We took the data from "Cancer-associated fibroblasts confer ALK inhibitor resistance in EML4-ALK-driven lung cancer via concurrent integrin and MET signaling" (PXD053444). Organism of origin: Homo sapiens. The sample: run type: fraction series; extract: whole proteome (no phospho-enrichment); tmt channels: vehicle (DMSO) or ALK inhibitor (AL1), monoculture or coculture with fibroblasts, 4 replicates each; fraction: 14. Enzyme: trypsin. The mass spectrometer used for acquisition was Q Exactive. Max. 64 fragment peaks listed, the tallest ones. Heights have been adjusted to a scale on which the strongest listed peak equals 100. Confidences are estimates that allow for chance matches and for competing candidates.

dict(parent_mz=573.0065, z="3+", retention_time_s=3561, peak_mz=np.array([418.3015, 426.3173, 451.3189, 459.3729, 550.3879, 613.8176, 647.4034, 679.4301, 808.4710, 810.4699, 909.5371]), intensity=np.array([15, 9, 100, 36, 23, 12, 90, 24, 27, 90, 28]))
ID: (+304.21)-ITQYVEEVK(+304.21), 0.99
Matched intensity: 88%
Bond coverage: 7 of 8
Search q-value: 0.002
Order taken from the database: T2-Q3
What each peak is: 451.3189 (y1), 550.3879 (y2), 679.4301 (y3), 808.4710 (y4), 418.3015 (b1), 647.4034 (b3), 810.4699 (b4), 909.5371 (b5)